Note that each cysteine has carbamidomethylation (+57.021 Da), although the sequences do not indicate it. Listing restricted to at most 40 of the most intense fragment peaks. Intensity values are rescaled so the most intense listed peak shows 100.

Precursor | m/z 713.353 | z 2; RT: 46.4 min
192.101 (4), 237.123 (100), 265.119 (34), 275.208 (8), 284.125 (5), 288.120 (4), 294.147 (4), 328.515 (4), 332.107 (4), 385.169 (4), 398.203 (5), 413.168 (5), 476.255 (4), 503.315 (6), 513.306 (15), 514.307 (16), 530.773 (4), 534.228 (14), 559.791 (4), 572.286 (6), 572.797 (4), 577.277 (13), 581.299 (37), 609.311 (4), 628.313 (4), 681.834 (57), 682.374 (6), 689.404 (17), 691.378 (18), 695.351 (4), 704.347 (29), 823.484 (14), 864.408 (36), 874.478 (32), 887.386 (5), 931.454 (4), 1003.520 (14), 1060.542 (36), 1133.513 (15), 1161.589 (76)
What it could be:
* TYTGEGQWEVKK, 99%
PTMs: none
Elemental formula: C64H96N16O21
Theoretical neutral mass: 1424.6936 Da
From protein: Protein SEC13 homolog (SEC13, P55735)
Observed mass: 1424.691 Da
Residues the ladder does not order: T1-Y2, G6-Q7, E9-V10
Peak assignments:
192.101 4 n/a
237.123 100 a2
265.119 34 b2
275.208 8 y2
284.125 5 n/a
288.120 4 int TGE
294.147 4 n/a
328.515 4 n/a
332.107 4 n/a
385.169 4 n/a
398.203 5 n/a
413.168 5 n/a
476.255 4 n/a
503.315 6 y4
513.306 15 n/a
514.307 16 n/a
530.773 4 y9^2+
534.228 14 n/a
559.791 4 n/a
572.286 6 n/a
572.797 4 n/a
577.277 13 n/a
581.299 37 y10^2+
609.311 4 n/a
628.313 4 n/a
681.834 57 n/a
682.374 6 n/a
689.404 17 y5
691.378 18 n/a
695.351 4 n/a
704.347 29 precursor-18^2+
823.484 14 n/a
864.408 36 n/a
874.478 32 y7
887.386 5 n/a
931.454 4 n/a
1003.520 14 y8
1060.542 36 y9
1133.513 15 n/a
1161.589 76 y10

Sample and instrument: Sampled organism(s): Homo sapiens. Experimental condition: run type: fraction series; material: cell lysate tryptic digest; method: 2D SCX-RP UHPLC-MS/MS, long gradients; fraction: SCX 50 mM salt step. The peptide ions were fragmented by HCD.